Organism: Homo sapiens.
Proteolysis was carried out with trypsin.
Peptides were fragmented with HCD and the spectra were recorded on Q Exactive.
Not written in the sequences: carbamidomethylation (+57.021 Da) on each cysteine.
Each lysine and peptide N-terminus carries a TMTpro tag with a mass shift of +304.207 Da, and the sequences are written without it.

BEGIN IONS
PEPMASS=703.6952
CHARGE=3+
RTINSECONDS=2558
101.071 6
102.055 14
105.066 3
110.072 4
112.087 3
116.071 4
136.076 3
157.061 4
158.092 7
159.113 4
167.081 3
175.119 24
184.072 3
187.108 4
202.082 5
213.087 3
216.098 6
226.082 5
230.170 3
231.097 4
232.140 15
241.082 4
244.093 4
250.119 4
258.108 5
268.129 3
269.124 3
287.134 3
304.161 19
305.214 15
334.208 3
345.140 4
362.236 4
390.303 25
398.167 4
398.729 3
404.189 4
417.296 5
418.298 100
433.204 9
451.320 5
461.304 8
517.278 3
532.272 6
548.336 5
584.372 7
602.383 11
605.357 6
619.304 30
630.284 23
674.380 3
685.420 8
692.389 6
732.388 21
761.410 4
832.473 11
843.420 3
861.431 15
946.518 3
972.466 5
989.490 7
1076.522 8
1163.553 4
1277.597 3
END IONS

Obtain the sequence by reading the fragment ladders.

The precursor, m/z 703.6952 with charge state 3+, has neutral mass 2108.064 Da.

y ions: C-terminus first, starting mass water plus a proton (19.018):
y1 175.119: +156.101 = R
y2 304.161: +129.042 = E
y3 433.204: +129.043 = E
y4 532.272: +99.068 = V
y5 619.304: +87.032 = S
y6 732.388: +113.084 = L/I
y7 861.431: +129.043 = E
y8 989.490: +128.059 = Q
y9 1076.522: +87.032 = S
y10 1163.553: +87.031 = S
y11 1277.597: +114.044 = N
From the final y ion to the whole peptide (MH+): 831.47 = a gap, not read here

The b ions, taken from the N-terminus, build up from a proton (1.007):
b1 418.298: +417.291 = L/I with the terminal +304.21
b3 602.383: +184.085 = a gap, perhaps P + S
b5 832.473: +230.090 = a gap, perhaps E + T, or M + V
b6 946.518: +114.045 = N

Sequence with mass gaps: L<184.085><230.090>NSSQELSVEER. L stands for leucine or isoleucine, which have the same mass.

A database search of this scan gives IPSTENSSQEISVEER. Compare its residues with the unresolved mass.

PS weighs 184.085, for the gap of 184.085.
TE weighs 230.090, for the gap of 230.090.
Whole peptide: calculated 2108.056 Da, measured 2108.064.

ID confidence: 99%
Peak assignments: {"y1": 175.119, "y2": 304.161, "y3": 433.204, "y4": 532.272, "y5": 619.304, "y6": 732.388, "y7": 861.431, "y8": 989.490, "y9": 1076.522, "y10": 1163.553, "y11": 1277.597, "b1": 418.298, "b3": 602.383, "b5": 832.473, "b6": 946.518, "y1-NH3": 158.092, "y2-NH3": 287.134, "y7-H2O": 843.420, "y8-NH3": 972.466, "b3-H2O": 584.372, "b4-H2O": 685.420, "a1": 390.303, "int SV-CO": 159.113, "int NS-H2O": 184.072, "int SV": 187.108, "int NS": 202.082, "int TE-H2O": 213.087, "int SQ": 216.098, "int EN-H2O": 226.082, "int TE": 231.097, "int EN": 244.093, "int QE": 258.108, "int TEN": 345.140, "imm Q": 101.071, "imm E": 102.055, "imm R-NH3": 112.087, "tag ion": 305.214}